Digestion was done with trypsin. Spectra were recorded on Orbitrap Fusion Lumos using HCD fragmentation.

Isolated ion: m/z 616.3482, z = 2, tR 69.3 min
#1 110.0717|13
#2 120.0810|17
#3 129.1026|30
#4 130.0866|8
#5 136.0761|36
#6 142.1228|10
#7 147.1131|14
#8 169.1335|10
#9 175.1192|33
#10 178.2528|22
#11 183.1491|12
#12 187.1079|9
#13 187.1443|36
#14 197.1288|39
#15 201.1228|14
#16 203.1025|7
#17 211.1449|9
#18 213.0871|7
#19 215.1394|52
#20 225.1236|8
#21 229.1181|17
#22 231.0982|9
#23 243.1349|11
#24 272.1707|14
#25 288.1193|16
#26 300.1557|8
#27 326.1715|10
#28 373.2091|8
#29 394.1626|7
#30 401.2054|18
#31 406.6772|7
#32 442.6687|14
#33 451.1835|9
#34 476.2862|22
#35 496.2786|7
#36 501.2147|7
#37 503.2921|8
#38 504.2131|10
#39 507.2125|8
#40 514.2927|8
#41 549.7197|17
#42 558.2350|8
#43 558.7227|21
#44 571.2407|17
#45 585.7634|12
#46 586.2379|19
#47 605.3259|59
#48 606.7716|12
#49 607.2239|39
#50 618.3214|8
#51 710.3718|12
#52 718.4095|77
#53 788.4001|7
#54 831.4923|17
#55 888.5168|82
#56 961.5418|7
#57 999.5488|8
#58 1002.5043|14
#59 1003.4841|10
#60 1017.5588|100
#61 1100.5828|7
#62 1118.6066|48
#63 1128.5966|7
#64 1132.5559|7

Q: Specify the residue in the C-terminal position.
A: Arginine, i.e. R.

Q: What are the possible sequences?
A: {"ITEGLIETLSR": "firm"}

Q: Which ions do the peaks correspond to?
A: 175.1192 [y1], 187.1443 [a2], 197.1288 [b2-H2O], 201.1228 [int(LS)], 203.1025 [int(TE-CO)], 213.0871 [int(TE-H2O)], 215.1394 [b2], 225.1236 [int(IE-H2O)], 231.0982 [int(TE)], 243.1349 [int(IE)], 288.1193 [int(TEG)], 300.1557 [int(EGL)], 326.1715 [b3-H2O], 373.2091 [a4], 401.2054 [b4], 476.2862 [y4], 496.2786 [b5-H2O], 514.2927 [b5], 605.3259 [y5], 718.4095 [y6], 831.4923 [y7], 888.5168 [y8], 999.5488 [y9-H2O], 1017.5588 [y9], 1118.6066 [y10]

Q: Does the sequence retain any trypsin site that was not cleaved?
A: No.